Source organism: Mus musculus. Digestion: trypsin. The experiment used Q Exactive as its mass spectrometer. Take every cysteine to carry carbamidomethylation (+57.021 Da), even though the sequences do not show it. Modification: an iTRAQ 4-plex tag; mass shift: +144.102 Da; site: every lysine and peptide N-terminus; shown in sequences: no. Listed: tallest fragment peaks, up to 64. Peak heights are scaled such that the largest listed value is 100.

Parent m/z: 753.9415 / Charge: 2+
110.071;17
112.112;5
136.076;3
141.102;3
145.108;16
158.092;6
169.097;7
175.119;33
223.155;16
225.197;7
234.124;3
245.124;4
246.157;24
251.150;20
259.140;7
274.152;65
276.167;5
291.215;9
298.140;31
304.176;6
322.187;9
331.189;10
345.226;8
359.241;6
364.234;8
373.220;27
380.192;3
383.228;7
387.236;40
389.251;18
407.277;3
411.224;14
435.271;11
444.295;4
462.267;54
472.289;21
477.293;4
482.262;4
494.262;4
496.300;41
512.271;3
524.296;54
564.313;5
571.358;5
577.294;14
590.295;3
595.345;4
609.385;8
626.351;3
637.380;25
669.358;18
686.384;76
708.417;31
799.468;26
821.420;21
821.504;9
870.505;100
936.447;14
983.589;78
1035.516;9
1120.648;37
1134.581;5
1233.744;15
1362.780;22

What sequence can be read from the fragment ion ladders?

Precursor at m/z 753.9415 and 2+, hence neutral mass 1505.868 Da.

The y ladder begins at 19.018 (water plus a proton) and is read from the C-terminus:
y1 175.119: +156.101 = R
y2 276.167: +101.048 = T
y3 389.251: +113.084 = L/I
y(n) 686.384: +297.133 = a gap, left open
y(n) 799.468: +113.084 = L/I
y(n) 870.505: +71.037 = A
y(n) 983.589: +113.084 = L/I
y(n) 1120.648: +137.059 = H
Last y ion to whole peptide (MH+): 386.23 = possibly E + L/I, after taking off the terminal +144.10

Beginning at a proton (1.007), read the b ions from the N-terminus:
b1 274.152: +273.145 = E with the terminal +144.10
b2 387.236: +113.084 = L/I
b3 524.296: +137.060 = H
b4 637.380: +113.084 = L/I
b5 708.417: +71.037 = A
b6 821.504: +113.087 = L/I

Sequence with mass gaps: ELHLAL<297.133>LTR. L = Leu or Ile.

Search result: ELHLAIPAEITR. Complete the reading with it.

297.133: PAE, 297.132 by calculation
The peptide's calculated mass is 1505.869 Da.

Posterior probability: 99%
Annotated peaks:
175.119,y1 +R
276.167,y2 +T
389.251,y3 +I
686.384,y6 +PAE
799.468,y7 +I
870.505,y8 +A
983.589,y9 +L
1120.648,y10 +H
274.152,b1 +E
387.236,b2 +L
524.296,b3 +H
637.380,b4 +L
708.417,b5 +A
821.504,b6 +I
158.092,y1-17
259.140,y2-17
669.358,y6-17
246.157,a1
359.241,a2
496.300,a3
609.385,a4
141.102,int. PA-28
169.097,int. PA
223.155,int. LH-28
251.150,int. LH
298.140,int. PAE
322.187,int. HLA
364.234,int. LHL
411.224,int. IPAE
435.271,int. LHLA
512.271,int. PAEIT
110.071,imm. H
145.108,whole tag